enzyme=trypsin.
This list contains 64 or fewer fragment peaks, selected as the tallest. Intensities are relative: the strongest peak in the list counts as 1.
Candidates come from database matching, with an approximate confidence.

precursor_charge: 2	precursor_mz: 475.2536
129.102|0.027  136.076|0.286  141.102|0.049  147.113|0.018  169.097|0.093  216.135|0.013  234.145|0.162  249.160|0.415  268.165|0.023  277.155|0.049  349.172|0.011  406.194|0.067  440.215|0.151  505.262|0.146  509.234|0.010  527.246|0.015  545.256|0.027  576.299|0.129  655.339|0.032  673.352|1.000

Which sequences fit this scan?
1. YLPAVGDSK - 99%

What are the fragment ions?
y1-H2O 129.10; Y immonium 136.08; internal PA-CO 141.10; y1 147.11; internal PA 169.10; y2-H2O 216.14; y2 234.15; a2 249.16; internal PAV 268.17; b2 277.16; y3 349.17; y4 406.19; internal PAVGD 440.22; y5 505.26; internal PAVGDS 527.25; y6 576.30; y7-H2O 655.34; y7 673.35

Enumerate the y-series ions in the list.
y1, y2, y3, y4, y5, y6 and y7.

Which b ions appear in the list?
b2.

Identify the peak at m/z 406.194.
Identity of m/z 406.194: y4 - the last 4 residues (GDSK), charge 1+.